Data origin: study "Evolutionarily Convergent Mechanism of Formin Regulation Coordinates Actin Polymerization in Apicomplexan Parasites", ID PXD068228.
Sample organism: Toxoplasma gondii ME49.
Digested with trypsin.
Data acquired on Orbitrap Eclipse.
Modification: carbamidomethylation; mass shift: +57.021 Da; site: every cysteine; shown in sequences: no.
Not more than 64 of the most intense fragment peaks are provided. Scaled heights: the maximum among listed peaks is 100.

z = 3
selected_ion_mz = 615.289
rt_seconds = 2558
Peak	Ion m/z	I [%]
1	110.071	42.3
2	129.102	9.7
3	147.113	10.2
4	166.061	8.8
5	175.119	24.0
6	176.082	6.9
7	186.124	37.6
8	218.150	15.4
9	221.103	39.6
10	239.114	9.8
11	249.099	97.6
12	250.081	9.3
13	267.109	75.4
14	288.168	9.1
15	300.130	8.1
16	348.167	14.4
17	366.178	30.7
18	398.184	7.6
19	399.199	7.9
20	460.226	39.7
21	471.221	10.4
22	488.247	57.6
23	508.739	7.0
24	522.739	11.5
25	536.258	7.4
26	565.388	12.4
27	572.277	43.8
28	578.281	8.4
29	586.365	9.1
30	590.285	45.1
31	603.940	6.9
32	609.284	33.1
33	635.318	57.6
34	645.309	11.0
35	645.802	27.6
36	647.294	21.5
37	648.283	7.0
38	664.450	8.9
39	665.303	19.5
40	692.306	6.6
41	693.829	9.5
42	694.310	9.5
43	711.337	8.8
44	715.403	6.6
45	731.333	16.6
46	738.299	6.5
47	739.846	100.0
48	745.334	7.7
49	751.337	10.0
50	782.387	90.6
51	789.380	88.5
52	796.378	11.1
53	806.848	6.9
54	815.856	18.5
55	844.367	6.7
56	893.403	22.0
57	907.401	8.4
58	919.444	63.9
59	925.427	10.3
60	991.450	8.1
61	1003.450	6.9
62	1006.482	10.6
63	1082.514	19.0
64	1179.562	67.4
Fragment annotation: imm(H) 110.071; y1 175.119; a2 239.114; b2-H2O 249.099; b2 267.109; internal GNQ 300.130; b3-H2O 348.167; b3 366.178; internal PYH 398.184; internal VGNQ 399.199; y7(2+) 460.226; y4-NH3 471.221; y4 488.247; b9-H2O(2+) 522.739; y14(3+) 572.277; y9(2+) 590.285; p-H2O(3+) 609.284; y5 635.318; y10-H2O(2+) 645.309; y10-NH3(2+) 645.802; b6-H2O 647.294; b6 665.303; y11(2+) 711.337; y12-NH3(2+) 731.333; y12(2+) 739.846; b7-NH3 745.334; y6 782.387; y13(2+) 789.380; b8-H2O 907.401; y7 919.444; b8 925.427; y8 1082.514; y9 1179.562
Sequence: EHVGNQPYHFFPSER
Assignment confidence: firm, 99%
Could also be: none found
Modifications: none; Theoretical neutral mass: 1842.8438 Da; Intensity explained: 77%; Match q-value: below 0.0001; Protein: Transmembrane protein (TGME49_204340, S8F2P8); Residues: 754-768; Species: Toxoplasma gondii; Order not fixed by the main ion series: N5-Q6, P12-E14